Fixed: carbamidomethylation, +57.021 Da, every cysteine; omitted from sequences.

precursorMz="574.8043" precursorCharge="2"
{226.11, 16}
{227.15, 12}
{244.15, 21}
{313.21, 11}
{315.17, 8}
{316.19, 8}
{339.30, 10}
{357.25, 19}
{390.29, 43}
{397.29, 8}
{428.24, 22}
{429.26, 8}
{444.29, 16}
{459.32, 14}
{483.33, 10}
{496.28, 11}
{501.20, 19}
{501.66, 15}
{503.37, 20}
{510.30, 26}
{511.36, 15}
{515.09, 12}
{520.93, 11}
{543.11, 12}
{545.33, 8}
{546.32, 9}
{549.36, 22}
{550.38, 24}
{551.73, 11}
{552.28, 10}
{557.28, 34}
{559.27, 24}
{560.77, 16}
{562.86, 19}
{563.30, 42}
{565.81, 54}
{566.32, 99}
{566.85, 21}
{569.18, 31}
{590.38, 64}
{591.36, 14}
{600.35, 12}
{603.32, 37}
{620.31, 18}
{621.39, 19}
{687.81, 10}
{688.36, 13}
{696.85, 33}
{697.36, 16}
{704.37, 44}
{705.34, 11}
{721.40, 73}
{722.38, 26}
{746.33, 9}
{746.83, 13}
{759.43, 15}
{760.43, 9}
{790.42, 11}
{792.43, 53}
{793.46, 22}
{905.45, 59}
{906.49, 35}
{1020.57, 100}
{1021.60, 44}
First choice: KDLAMSLGASR, probability 0.99
Mods: none
Molecular formula: C47H85N15O16S
Precursor mass error: -6.9 ppm
Protein: Enoyl reductase (ER) domain-containing protein (AB1Y20_020016, A0AB34JWU6)
Taxon: Prymnesium parvum
Residues whose order the peaks leave open: G8-R11
Peaks accounted for: {"390.29": "y4+", "503.37": "y5+", "590.38": "y6+", "721.40": "y7+", "792.43": "y8+", "905.45": "y9+", "1020.57": "y10+", "244.15": "b2+", "357.25": "b3+", "428.24": "b4+", "559.27": "b5+", "759.43": "b7+", "315.17": "y3-H2O+", "226.11": "b2-H2O+", "339.30": "b3-H2O+", "444.29": "b9++ or y9-H2O++", "565.81": "prec-H2O++", "429.26": "b4+ 13C", "591.36": "y6+ 13C", "722.38": "y7+ 13C", "760.43": "b7+ 13C", "793.46": "y8+ 13C", "906.49": "y9+ 13C", "1021.60": "y10+ 13C"}

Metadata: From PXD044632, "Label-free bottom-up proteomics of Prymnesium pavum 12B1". Origin (species): Prymnesium parvum. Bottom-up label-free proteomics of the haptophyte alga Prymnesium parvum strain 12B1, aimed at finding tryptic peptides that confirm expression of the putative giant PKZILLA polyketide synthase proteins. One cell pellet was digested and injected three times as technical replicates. The sample: strain: 12B1; material: lyophilized cell pellet; extract: tryptic peptides (urea/SDS lysate). The digest was prepared with trypsin. Data were collected with CID fragmentation on Orbitrap Fusion. Fragment tolerance: 0.5 m/z.